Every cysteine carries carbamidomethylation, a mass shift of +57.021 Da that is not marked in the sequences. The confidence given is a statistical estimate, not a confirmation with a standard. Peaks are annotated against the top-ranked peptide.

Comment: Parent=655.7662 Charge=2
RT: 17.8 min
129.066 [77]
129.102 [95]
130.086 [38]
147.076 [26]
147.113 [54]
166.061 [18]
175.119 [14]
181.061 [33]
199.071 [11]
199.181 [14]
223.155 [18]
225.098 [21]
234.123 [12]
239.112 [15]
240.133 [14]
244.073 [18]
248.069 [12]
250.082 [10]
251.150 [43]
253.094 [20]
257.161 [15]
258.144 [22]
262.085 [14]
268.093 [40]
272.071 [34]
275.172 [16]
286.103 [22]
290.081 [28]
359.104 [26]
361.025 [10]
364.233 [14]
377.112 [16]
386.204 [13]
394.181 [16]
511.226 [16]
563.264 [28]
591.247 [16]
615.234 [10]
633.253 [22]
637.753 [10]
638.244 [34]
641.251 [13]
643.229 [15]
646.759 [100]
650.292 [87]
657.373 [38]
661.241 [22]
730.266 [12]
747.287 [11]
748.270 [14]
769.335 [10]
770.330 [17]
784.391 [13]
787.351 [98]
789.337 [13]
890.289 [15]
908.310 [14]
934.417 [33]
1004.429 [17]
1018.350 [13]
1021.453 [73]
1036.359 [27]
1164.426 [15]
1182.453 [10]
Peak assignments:
129.102,y1-H2O
130.086,y1-NH3
147.113,y1
225.098,int(HS)
248.069,int(CS)
257.161,y2-H2O
258.144,y2-NH3
262.085,a2
272.071,b2-H2O
275.172,y2
290.081,b2
359.104,b3-H2O
377.112,b3
386.204,y3-NH3
394.181,y6++
511.226,y8++
563.264,y4
591.247,y9++
643.229,b5-H2O
646.759,precursor-H2O++
650.292,y5
661.241,b5
730.266,b6-H2O
748.270,b6
769.335,y6-H2O
770.330,y6-NH3
787.351,y6
890.289,b7-H2O
908.310,b7
934.417,y7
1004.429,y8-NH3
1018.350,b8-H2O
1021.453,y8
1036.359,b8
1164.426,b9
Putative peptide: (ac)-SCSFHSCQQK
How sure: 0.90
Alternatives: none
Mods: acetylation on the N-terminus
Theoretical neutral mass: 1309.5180 Da
Precursor error: -0.1 ppm
Bonds covered: 9 of 9
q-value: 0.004
Order taken from the database: none

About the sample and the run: The sample material stems from Dicentrarchus labrax. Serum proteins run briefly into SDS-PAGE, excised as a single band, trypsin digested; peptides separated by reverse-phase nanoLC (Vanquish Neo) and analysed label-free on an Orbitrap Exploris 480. Sample details: material: blood serum. The digestion used trypsin. Analysis was carried out on Orbitrap Exploris 480.